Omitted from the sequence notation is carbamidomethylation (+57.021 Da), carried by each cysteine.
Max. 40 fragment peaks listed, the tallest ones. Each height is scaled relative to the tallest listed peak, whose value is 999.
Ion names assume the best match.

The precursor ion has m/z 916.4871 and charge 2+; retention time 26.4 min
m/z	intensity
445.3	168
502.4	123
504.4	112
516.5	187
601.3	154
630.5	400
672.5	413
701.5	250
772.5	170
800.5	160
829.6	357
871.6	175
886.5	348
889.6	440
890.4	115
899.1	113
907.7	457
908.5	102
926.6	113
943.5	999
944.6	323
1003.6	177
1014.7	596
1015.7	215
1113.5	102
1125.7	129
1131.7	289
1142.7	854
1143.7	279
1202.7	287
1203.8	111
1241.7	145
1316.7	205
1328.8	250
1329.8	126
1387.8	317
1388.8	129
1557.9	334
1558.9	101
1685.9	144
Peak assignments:
445.3	y4
516.5	y5
630.5	y6
701.5	y7
772.5	y8
829.6	y9
886.5	y10
943.5	y11
1014.7	y12
1142.7	y13
1241.7	y14
1328.8	y15
504.4	b5
889.6	b9
1003.6	b11
1131.7	b13
1202.7	b14
1316.7	b15
1387.8	b16
1557.9	b18
1685.9	b19
926.6	y11-NH3
1125.7	y13-NH3
672.5	b7-H2O
800.5	b8-H2O
871.6	b9-H2O
907.7	parent-H2O(2+)
890.4	b9 13C
944.6	y11 13C
1015.7	y12 13C
1143.7	y13 13C
1203.8	b14 13C
1329.8	y15 13C
1388.8	b16 13C
1558.9	b18 13C
Proposed peptide: GIYVASVQAGGGAANAGIQK (almost certain, 99%)
Modifications: none
Chemical formula: C79H130N24O26
Explained intensity: 94%
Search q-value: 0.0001

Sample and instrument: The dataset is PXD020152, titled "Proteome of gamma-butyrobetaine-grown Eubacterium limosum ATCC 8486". Sampled organism(s): Eubacterium limosum. Experimental condition: strain: ATCC 8486; genome: CP019962.1; material: cells; treatment: gamma-butyrobetaine as growth substrate; dose: 50 mM; medium: defined anaerobic low salt medium. Peptides were produced with trypsin as the protease. Instrument: Orbitrap Fusion. Expect fragment mass errors of up to 0.5 m/z.